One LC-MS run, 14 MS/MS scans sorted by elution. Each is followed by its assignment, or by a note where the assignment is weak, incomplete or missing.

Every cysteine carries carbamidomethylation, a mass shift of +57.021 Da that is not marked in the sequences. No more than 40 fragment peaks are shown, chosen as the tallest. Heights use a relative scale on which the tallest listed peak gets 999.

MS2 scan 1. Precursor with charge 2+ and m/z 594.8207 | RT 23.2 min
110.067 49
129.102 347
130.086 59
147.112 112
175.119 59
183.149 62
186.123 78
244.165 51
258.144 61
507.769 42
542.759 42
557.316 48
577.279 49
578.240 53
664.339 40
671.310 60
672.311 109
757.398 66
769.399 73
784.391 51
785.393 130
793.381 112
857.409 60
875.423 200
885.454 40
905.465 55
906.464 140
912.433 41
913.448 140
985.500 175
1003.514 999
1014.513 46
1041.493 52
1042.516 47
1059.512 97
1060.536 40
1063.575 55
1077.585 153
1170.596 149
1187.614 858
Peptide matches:
* GKPIETSVAHK + a sodium ion in place of a proton (+21.982 Da) (site open), probability 90%
Observed mass: 1187.627 Da
Ion assignments:
147.112,y1+
793.381,y7+
906.464,y8+
1003.514,y9+
186.123,b2+
905.465,b9+
129.102,y1-H2O+
130.086,y1-NH3+
985.500,y9-H2O+
258.144,int. SVA

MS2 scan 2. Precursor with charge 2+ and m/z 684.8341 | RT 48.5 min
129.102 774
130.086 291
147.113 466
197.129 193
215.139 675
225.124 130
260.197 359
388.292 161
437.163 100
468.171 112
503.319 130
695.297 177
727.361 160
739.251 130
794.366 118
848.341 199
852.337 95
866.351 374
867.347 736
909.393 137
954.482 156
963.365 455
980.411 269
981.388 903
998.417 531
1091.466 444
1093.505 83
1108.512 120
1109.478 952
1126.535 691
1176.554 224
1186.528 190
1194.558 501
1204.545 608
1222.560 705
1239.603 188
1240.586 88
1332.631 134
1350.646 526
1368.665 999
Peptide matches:
* ELGDNISDDKLK + a sodium ion in place of a proton (+21.982 Da) (site open), probability 90%
Observed mass: 1367.654 Da
Ion assignments:
147.113,y1+
260.197,y2+
388.292,y3+
503.319,y4+
727.361,y6+
954.482,y8+
1126.535,y10+
866.351,b8+
1109.478,b10+
1222.560,b11+
129.102,y1-H2O+
130.086,y1-NH3+
225.124,b2-H2O+
848.341,b8-H2O+
963.365,b9-H2O+
1091.466,b10-H2O+
1204.545,b11-H2O+
215.139,a2+
1194.558,a11+
1368.665,precursor+
468.171,int. SD(na)DK

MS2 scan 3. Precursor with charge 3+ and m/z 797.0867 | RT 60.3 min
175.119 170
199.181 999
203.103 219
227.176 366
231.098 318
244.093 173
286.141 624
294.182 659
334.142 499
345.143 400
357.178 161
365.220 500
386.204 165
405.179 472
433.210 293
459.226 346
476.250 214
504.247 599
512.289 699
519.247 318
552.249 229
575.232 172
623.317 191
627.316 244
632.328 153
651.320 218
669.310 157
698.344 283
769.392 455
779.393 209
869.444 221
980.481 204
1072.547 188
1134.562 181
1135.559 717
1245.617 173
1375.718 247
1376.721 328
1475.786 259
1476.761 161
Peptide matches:
* IITETQDIVLQHQTHIN(deam)EQK, probability 25%
* IITETQDIVLQHQTHINEQK at M+1, probability 15%
Observed mass: 2388.238 Da
Ion assignments (first sequence):
519.247,y4+
632.328,y5+
769.392,y6+
1135.559,y9+
1376.721,y11+
1475.786,y12+
227.176,b2+
386.204,y3-H2O+
980.481,y8-H2O+
1245.617,y10-H2O+
623.317,y10-H2O++
199.181,a2+
345.143,int. TQD
357.178,int. QDI

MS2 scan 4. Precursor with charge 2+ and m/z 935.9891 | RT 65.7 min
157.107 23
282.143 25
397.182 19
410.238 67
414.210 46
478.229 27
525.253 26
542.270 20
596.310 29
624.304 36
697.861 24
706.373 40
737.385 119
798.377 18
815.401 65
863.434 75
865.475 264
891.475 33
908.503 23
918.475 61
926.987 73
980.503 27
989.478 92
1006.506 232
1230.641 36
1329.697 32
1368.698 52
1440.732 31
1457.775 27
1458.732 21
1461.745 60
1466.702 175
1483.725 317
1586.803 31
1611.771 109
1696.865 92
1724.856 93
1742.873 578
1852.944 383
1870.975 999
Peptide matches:
* RQEQVHIDLLNDQLK, carrying a sodium ion in place of a proton (+21.982 Da) at an undetermined site, probability 90%
Observed mass: 1869.964 Da
Ion assignments:
865.475,y7+
980.503,y8+
1230.641,y10+
1329.697,y11+
1457.775,y12+
1586.803,y13+
414.210,b3+
542.270,b4+
891.475,b7+
1006.506,b8+
1483.725,b12+
1611.771,b13+
1724.856,b14+
1440.732,y12-NH3+
1696.865,y14-H2O+
397.182,b3-NH3+
624.304,b5-NH3+
989.478,b8-NH3+
1466.702,b12-NH3+
926.987,precursor-H2O++
1870.975,precursor+
478.229,int. LLND(na)

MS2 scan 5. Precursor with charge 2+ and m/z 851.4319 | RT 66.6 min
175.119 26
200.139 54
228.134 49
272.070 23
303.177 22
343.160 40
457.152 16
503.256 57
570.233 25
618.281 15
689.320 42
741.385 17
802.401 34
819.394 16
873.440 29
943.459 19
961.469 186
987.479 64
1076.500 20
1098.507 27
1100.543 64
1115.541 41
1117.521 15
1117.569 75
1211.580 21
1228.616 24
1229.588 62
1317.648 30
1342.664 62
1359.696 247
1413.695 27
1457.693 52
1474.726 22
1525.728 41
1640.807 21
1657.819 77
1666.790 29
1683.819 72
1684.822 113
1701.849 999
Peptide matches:
* NLDIERPTYTNLN(-nh3)R, probability 30%
* NLDIERPTYTN(-nh3)LNR, probability 5%
Observed mass: 1700.849 Da
Ion assignments (first sequence):
175.119,y1+
961.469,y8+
1117.569,y9+
1359.696,y11+
1474.726,y12+
228.134,b2+
343.160,b3+
741.385,b6+
1317.648,b11+
943.459,y8-H2O+
1100.543,y9-NH3+
1228.616,y10-H2O+
1229.588,y10-NH3+
1342.664,y11-NH3+
1457.693,y12-NH3+
1413.695,b12-NH3+
200.139,a2+
1701.849,precursor+

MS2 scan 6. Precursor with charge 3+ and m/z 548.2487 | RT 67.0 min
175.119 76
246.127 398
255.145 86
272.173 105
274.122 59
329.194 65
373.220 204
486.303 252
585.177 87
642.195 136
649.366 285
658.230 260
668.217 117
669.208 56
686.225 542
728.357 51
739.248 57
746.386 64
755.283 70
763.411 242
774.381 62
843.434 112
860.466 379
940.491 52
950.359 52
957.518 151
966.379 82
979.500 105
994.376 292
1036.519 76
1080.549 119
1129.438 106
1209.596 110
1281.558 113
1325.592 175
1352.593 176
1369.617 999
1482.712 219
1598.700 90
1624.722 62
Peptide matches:
* CLCETPPNYLTPR + a sodium ion in place of a proton (+21.982 Da) (site open), probability 90%
Observed mass: 1641.724 Da
Ion assignments:
175.119,y1+
272.173,y2+
373.220,y3+
486.303,y4+
649.366,y5+
763.411,y6+
860.466,y7+
957.518,y8+
1209.596,y10+
1369.617,y11+
1482.712,y12+
274.122,b2+
585.177,b4+
686.225,b5+
994.376,b8+
255.145,y2-NH3+
746.386,y6-NH3+
843.434,y7-NH3+
940.491,y8-NH3+
1352.593,y11-NH3+
668.217,b5-H2O+
246.127,a2+
658.230,a5+
966.379,a8+

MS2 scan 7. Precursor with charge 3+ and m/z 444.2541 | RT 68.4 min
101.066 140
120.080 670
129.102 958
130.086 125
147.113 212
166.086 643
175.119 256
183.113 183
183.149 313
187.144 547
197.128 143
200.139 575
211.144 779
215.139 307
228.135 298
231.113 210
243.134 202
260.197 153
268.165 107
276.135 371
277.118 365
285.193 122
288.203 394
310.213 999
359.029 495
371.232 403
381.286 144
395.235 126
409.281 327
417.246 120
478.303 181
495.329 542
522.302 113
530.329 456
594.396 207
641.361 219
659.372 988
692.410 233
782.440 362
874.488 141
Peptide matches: no reliable match
Observed mass: 1329.740 Da

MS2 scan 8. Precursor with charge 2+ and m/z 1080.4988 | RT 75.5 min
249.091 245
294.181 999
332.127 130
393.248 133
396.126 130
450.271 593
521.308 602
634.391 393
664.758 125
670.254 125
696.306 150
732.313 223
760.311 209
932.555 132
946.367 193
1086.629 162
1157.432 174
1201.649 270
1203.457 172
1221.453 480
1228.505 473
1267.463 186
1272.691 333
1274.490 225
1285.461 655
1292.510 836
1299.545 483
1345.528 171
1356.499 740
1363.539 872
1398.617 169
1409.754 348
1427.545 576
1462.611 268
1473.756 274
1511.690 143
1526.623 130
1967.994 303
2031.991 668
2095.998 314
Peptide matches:
* TMM(diox)YQHADM(ox)AGAAVIAGVFK, probability 75%
* TM(diox)MYQHADM(ox)AGAAVIAGVFK, probability 15%
Observed mass: 2158.983 Da
Ion assignments (first sequence):
294.181,y2+
393.248,y3+
450.271,y4+
521.308,y5+
634.391,y6+
932.555,y10+
1473.756,y15+
396.126,b3+
1285.461,b11+
1356.499,b12+
1427.545,b13+
1086.629,y12-CH4SO+
1201.649,y13-CH4SO+
1272.691,y14-CH4SO+
1409.754,y15-CH4SO+
1267.463,b11-H2O+
1292.510,b12-CH4SO+
1363.539,b13-CH4SO+
1462.611,b14-CH4SO+

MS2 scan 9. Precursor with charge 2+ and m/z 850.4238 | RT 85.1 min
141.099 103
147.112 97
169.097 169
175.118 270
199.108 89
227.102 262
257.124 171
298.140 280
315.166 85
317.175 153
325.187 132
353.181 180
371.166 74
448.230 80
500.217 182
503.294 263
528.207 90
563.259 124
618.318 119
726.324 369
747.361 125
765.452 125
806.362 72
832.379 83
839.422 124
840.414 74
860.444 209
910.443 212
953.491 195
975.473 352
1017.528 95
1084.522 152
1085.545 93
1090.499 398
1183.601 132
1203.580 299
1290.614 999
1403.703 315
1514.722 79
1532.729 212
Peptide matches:
* QGALM(ox)VMN(deam)NYLTSIK, probability 45%
* QGALM(ox)VMNN(deam)YLTSIK, probability 40%
Observed mass: 1698.833 Da
Ion assignments (first sequence):
147.112,y1+
953.491,y8+
1084.522,y9+
1183.601,y10+
257.124,b3+
353.181,b4-NH3+
500.217,b5-NH3+

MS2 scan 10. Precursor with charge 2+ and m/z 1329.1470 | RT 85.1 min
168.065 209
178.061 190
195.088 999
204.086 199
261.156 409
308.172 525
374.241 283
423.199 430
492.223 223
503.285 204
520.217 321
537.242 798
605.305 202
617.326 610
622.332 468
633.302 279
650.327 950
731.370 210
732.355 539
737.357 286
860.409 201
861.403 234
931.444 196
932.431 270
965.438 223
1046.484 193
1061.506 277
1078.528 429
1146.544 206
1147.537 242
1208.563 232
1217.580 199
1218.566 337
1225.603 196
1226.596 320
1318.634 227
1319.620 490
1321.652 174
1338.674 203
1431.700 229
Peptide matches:
* GHLDNISNNLFLTATNAEN(deam)NELNK, probability 80%
* GHLDNISNNLFLTATN(deam)AENNELNK, probability 10%
Observed mass: 2656.279 Da
Ion assignments (first sequence):
261.156,y2+
374.241,y3+
503.285,y4+
617.326,y5+
732.355,y6+
861.403,y7+
932.431,y8+
1046.484,y9+
1147.537,y10+
1218.566,y11+
1319.620,y12+
195.088,b2+
308.172,b3+
423.199,b4+
537.242,b5+
650.327,b6+
737.357,b7+
965.438,b9+
1078.528,b10+
1225.603,b11+
1338.674,b12+
520.217,b5-NH3+
633.302,b6-NH3+
1061.506,b10-NH3+
1208.563,b11-NH3+
1321.652,b12-NH3+
622.332,a6+

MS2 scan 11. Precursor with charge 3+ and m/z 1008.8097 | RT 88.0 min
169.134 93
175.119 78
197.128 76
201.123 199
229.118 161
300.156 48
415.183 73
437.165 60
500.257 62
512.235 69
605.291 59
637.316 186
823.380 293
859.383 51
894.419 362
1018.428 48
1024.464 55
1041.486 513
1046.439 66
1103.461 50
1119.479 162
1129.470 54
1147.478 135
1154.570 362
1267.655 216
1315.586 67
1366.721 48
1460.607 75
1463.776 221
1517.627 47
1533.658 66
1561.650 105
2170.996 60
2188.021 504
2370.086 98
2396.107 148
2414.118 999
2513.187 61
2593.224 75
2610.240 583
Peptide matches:
* DLADPVPEPCQSETPVLLFAGEHTSHR with a sodium ion in place of a proton (+21.982 Da) (unlocalised), probability 90%
Observed mass: 3023.407 Da
Ion assignments:
175.119,y1+
500.257,y4+
637.316,y5+
823.380,y7+
894.419,y8+
1041.486,y9+
1154.570,y10+
1267.655,y11+
1366.721,y12+
1463.776,y13+
2188.021,y19+
2414.118,y21+
2513.187,y22+
2610.240,y23+
229.118,b2+
300.156,b3+
415.183,b4+
512.235,b5+
1460.607,b13+
1561.650,b14+
1024.464,y9-NH3+
2170.996,y19-NH3+
2396.107,y21-H2O+
2593.224,y23-NH3+
2370.086,b22-H2O+
201.123,a2+
1533.658,a14+
169.134,int. PV-CO
197.128,int. PV
437.165,int. SE(na)TP

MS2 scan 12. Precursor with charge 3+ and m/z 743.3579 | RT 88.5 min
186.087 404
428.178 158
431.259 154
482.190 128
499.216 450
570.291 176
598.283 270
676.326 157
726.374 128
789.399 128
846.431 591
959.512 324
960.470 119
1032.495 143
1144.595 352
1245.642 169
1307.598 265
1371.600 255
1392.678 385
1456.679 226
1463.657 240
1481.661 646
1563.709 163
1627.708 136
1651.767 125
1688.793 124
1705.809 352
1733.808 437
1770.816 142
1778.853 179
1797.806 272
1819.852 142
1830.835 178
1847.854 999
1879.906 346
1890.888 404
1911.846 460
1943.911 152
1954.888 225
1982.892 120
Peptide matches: no confident match
Observed mass: 2227.052 Da

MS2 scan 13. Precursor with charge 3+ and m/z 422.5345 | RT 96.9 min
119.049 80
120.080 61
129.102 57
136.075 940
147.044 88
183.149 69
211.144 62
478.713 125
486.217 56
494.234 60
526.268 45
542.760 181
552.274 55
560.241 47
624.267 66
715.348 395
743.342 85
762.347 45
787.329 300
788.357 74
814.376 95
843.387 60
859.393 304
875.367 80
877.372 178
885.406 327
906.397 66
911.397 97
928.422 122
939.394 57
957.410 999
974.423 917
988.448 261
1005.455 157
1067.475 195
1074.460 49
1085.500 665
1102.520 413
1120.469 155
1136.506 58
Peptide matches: none found
Observed mass: 1264.582 Da

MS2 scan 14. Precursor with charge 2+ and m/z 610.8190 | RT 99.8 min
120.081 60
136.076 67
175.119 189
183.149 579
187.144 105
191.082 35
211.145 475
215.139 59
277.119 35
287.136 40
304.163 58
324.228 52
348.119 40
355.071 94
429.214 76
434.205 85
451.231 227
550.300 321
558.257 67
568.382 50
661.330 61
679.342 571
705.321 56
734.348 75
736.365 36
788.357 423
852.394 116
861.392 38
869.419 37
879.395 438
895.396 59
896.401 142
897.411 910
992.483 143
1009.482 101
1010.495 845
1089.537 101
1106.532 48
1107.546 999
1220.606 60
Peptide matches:
* LPLW(diox)EVFER, probability 90%
Intensity explained: 80%
Observed mass: 1219.623 Da
Ion assignments:
175.119,y1+
304.163,y2+
451.231,y3+
550.300,y4+
679.342,y5+
897.411,y6+
1010.495,y7+
1107.546,y8+
211.145,b2+
324.228,b3+
287.136,y2-NH3+
434.205,y3-NH3+
661.330,y5-H2O+
879.395,y6-H2O+
992.483,y7-H2O+
1089.537,y8-H2O+
183.149,a2+
277.119,int. FE
348.119,int. W(diox)E
429.214,int. PLW(diox)
558.257,int. PLW(diox)E
120.081,immonium F

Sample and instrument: Spermatostyles microdissected from seminal vesicles, sperm removed, solubilised in Laemmli buffer, separated by SDS-PAGE into 4 slices, in-gel trypsin digestion; nanoLC C18 90 min gradient on Orbitrap Fusion Lumos, data-dependent top-20 CID MS/MS. Conditions of this sample: organism: Cuerna striata; material: spermatostyles (pooled from several males); extract: SDS-PAGE gel slice, in-gel tryptic digest; fraction: gel slice 3. The proteins underwent trypsin digestion. Spectrometer: Orbitrap Fusion Lumos.